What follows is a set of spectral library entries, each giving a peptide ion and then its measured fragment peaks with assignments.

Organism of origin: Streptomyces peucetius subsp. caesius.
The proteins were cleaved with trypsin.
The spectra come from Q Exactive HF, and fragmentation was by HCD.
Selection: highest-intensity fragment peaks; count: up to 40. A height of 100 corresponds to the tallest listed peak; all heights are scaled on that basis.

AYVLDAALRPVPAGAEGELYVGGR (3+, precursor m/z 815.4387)
• 175.119 <20> (y1)
• 207.113 <79> (a2)
• 214.118 <11> (VGG internal)
• 226.118 <12> (PAG internal)
• 235.108 <100> (b2)
• 250.118 <15>
• 271.141 <14>
• 278.114 <10>
• 289.159 <24> (y3)
• 326.171 <11>
• 334.176 <44> (b3)
• 388.233 <13> (y4)
• 502.269 <19>
• 519.251 <13>
• 542.275 <12>
• 551.294 <21> (y5)
• 555.362 <29>
• 638.323 <13> (y13^2+)
• 664.378 <25> (y6)
• 850.442 <38> (y8)
• 871.473 <12>
• 906.489 <18> (y18^2+)
• 915.465 <19>
• 942.016 <37> (y19^2+)
• 973.550 <13> (b9)
• 979.485 <17> (y9)
• 986.494 <11>
• 999.525 <37> (y20^2+)
• 1000.025 <56> (y20^2+ isotope)
• 1056.067 <40> (y21^2+)
• 1083.549 <99>
• 1105.601 <26> (y22^2+)
• 1107.546 <17> (y11)
• 1141.661 <18>
• 1169.661 <24> (b11)
• 1185.701 <21>
• 1186.706 <33>
• 1187.726 <12>
• 1275.632 <20> (y13)
• 1471.764 <15> (y15)
Assignment confidence: 99%

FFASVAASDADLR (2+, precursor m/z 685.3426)
• 101.071 <5>
• 103.055 <5>
• 120.081 <100> (Imm-F)
• 129.103 <8>
• 136.076 <42>
• 175.119 <18> (y1)
• 193.097 <12>
• 197.128 <14>
• 214.156 <11>
• 215.139 <21>
• 224.287 <14>
• 225.123 <11>
• 240.134 <9>
• 267.149 <55> (a2)
• 288.136 <8>
• 288.169 <6>
• 288.203 <73> (y2)
• 294.181 <8>
• 295.145 <47> (b2)
• 301.522 <11>
• 316.165 <6>
• 366.179 <9> (b3)
• 387.198 <6>
• 417.211 <9>
• 423.221 <7>
• 435.204 <9> (b4-18)
• 474.267 <17> (y4)
• 536.318 <6>
• 676.327 <16> (y6)
• 708.354 <10>
• 747.369 <27> (y7)
• 818.402 <55> (y8)
• 837.402 <9>
• 908.436 <19>
• 917.462 <17> (y9)
• 1004.499 <29> (y10)
• 1075.534 <23> (y11)
• 1127.597 <6>
• 1128.540 <6>
• 1411.111 <5>
Assignment confidence: 99%